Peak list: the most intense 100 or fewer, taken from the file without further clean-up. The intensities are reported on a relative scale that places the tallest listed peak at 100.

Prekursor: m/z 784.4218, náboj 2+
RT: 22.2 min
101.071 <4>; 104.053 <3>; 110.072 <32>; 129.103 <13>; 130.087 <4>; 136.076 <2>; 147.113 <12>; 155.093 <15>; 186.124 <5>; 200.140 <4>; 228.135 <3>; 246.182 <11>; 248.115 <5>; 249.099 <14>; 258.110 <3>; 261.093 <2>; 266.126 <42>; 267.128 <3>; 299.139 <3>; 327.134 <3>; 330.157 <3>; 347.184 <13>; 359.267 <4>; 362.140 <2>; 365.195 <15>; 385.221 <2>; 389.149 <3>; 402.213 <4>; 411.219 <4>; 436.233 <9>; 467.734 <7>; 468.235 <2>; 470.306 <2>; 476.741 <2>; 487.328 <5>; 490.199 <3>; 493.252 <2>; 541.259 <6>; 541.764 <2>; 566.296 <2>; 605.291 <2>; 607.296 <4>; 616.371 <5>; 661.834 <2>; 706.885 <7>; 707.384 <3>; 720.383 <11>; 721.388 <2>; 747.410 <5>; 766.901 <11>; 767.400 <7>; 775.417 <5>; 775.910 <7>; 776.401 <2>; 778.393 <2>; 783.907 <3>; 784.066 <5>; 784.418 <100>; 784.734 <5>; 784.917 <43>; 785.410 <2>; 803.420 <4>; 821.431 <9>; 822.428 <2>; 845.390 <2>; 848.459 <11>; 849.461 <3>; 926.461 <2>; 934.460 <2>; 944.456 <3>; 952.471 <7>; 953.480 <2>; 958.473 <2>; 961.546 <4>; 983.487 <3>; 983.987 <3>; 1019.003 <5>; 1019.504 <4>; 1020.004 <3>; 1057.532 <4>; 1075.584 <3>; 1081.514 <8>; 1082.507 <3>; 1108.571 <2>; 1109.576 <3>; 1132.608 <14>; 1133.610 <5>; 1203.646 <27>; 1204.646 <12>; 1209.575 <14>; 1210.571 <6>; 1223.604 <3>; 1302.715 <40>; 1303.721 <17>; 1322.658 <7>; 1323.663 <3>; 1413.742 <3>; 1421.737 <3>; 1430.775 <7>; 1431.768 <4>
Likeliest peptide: HQVAGNITMEQIVK 0.99
PTMs: none; Precursor mass error: +6.5 ppm; Matched intensity: 85%; Backbone bonds with an ion: 13 of 13; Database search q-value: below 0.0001; Protein's organism: Methanococcus maripaludis
Peaks accounted for:
  101.071 immonium Q
  104.053 immonium M
  110.072 immonium H
  129.103 y1-H2O
  130.087 y1-NH3
  147.113 y1
  200.140 internal QV-CO
  228.135 internal QV
  246.182 y2
  248.115 b2-H2O
  249.099 b2-NH3
  258.110 internal EQ
  261.093 internal ME
  266.126 b2
  267.128 b2 isotope
  347.184 b3-H2O
  359.267 y3
  362.140 internal TME
  365.195 b3
  389.149 internal MEQ
  402.213 b8-H2O++
  411.219 b8++
  436.233 b4
  467.734 b9-H2O++
  468.235 b9-H2O++ isotope
  476.741 b9++
  487.328 y4
  490.199 internal TMEQ
  493.252 b5
  541.259 b10++
  541.764 b10++ isotope
  605.291 b11++
  607.296 b6
  616.371 y5
  661.834 b12++
  706.885 y13-H2O++
  707.384 y13-H2O++ isotope
  720.383 b7
  721.388 b7 isotope
  747.410 y6
  775.417 precursor-H2O++
  775.910 precursor-NH3++
  784.418 precursor++
  784.917 precursor++ isotope
  803.420 b8-H2O
  821.431 b8
  822.428 b8 isotope
  848.459 y7
  849.461 y7 isotope
  934.460 b9-H2O
  952.471 b9
  953.480 b9 isotope
  961.546 y8
  1075.584 y9
  1081.514 b10
  1132.608 y10
  1133.610 y10 isotope
  1203.646 y11
  1204.646 y11 isotope
  1209.575 b11
  1210.571 b11 isotope
  1302.715 y12
  1303.721 y12 isotope
  1322.658 b12
  1323.663 b12 isotope
  1413.742 y13-NH3
  1421.737 b13
  1430.775 y13
  1431.768 y13 isotope

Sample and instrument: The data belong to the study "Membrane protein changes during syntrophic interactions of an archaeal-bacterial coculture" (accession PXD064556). The study covers Nitratidesulfovibrio vulgaris str. Hildenborough and Methanococcus maripaludis S2. Protease: trypsin. The instrument was Orbitrap Exploris 480, and the fragmentation method was HCD.